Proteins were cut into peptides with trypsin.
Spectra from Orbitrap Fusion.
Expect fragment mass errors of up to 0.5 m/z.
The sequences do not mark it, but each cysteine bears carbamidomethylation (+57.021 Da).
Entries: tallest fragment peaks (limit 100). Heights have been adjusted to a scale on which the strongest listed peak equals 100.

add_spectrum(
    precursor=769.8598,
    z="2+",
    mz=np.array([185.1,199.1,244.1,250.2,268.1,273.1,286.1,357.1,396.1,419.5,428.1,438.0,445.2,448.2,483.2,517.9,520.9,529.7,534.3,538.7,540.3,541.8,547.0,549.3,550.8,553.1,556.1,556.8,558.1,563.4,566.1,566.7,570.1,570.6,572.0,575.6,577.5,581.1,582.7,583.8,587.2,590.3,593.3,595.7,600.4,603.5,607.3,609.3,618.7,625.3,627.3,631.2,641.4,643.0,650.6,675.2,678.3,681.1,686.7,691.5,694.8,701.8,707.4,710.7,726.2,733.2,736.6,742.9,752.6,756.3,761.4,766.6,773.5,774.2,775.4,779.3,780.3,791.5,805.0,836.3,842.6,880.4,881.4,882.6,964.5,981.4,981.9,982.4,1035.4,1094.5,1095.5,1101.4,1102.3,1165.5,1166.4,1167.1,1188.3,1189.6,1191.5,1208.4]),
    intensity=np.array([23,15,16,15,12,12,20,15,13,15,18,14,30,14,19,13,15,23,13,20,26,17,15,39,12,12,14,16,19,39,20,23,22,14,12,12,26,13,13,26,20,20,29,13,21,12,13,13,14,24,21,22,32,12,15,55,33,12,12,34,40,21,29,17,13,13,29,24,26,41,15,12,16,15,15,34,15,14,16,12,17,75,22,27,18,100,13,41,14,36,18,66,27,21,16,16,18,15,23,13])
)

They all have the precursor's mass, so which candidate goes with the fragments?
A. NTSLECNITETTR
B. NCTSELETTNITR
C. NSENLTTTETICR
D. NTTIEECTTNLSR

The answer is C. The b and y ion matches total 2 for A, 2 for B, 10 for C and 2 for D.

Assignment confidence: near certain
Identified fragments: 185.1 b2-NH3; 428.1 b4-NH3; 445.2 b4; 448.2 y3; 540.3 b5-H2O; 549.3 y4; 678.3 y5; 779.3 y6; 780.3 y6 M+1; 880.4 y7; 881.4 y7 M+1; 981.4 y8; 1094.5 y9; 1095.5 y9 M+1